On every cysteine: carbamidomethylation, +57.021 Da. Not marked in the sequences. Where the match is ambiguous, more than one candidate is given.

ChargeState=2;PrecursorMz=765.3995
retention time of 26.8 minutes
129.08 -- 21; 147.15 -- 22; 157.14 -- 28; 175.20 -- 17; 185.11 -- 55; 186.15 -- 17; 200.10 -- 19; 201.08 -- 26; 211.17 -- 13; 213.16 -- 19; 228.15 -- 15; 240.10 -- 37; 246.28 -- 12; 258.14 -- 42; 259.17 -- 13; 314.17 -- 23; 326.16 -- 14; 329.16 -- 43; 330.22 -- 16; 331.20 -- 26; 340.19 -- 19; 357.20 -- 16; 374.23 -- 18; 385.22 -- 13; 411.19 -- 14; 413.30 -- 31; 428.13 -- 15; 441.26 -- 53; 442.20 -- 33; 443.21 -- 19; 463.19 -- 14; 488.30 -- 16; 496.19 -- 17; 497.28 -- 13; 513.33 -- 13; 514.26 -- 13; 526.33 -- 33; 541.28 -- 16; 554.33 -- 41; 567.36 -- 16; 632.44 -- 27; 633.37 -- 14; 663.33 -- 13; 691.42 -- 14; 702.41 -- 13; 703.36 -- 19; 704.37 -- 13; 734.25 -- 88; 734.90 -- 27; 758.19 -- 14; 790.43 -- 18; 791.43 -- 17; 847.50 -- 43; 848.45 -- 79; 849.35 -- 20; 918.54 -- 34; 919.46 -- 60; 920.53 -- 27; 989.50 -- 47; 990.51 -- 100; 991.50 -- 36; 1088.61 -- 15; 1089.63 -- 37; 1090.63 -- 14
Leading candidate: LAEQVAAGSAGSNGAVK (99%)
Calculated monoisotopic mass: 1528.7845 Da; Share of listed intensity explained: 28%; From protein: Enoyl-CoA hydratase/isomerase (MSMEG_4299, A0R088); Position in protein: 198-214; Measured neutral mass: 1528.784 Da
Ion assignments:
129.08 → y1-H2O
147.15 → y1
157.14 → a2
185.11 → b2
228.15 → y2-H2O
246.28 → y2
314.17 → b3
357.20 → y4-NH3
374.23 → y4
488.30 → y5
513.33 → a5
541.28 → b5
632.44 → y7
633.37 → y7 13C
703.36 → y8
790.43 → y9
847.50 → y10
918.54 → y11
989.50 → y12
1088.61 → y13

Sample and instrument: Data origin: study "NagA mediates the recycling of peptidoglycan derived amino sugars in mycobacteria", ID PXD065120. The sample under study is from Mycolicibacterium smegmatis. Sample conditions: material: whole cells; medium: Middlebrook 7H9; time: mid-exponential phase (OD600 0.8); genotype: nagA deletion mutant. Digestion protease: trypsin. Run on Orbitrap Fusion. Expect fragment mass errors of up to 0.5 m/z.